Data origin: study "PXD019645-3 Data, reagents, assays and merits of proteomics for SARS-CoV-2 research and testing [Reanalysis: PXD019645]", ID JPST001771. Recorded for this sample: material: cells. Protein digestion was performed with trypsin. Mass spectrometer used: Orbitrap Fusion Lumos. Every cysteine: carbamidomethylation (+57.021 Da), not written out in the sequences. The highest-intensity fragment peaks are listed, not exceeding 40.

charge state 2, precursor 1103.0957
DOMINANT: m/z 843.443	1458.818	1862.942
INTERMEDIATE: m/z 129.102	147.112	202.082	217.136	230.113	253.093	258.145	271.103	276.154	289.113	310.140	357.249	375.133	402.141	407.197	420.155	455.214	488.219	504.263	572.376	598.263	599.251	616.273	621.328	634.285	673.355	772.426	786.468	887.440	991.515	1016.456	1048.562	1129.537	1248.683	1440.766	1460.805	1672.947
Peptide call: NSSMLTLPLSLFDVDSKPLK - very strong
Mods: none; Monoisotopic mass: 2204.1763 Da; Error: +0.3 ppm; Explained intensity: 49%; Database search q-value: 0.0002; Measured neutral mass: 2204.177 Da
Matched peaks:
129.102: y1-H2O+
147.112: y1+
202.082: b2+
271.103: b3-H2O+
289.113: b3+
357.249: y3+
402.141: b4-H2O+
420.155: b4+
572.376: y5+
616.273: b6-H2O+
634.285: b6+
673.355: internal-PLSLFD
786.468: y7+
1048.562: y9+
1248.683: y11+
1458.818: y13+
1672.947: y15+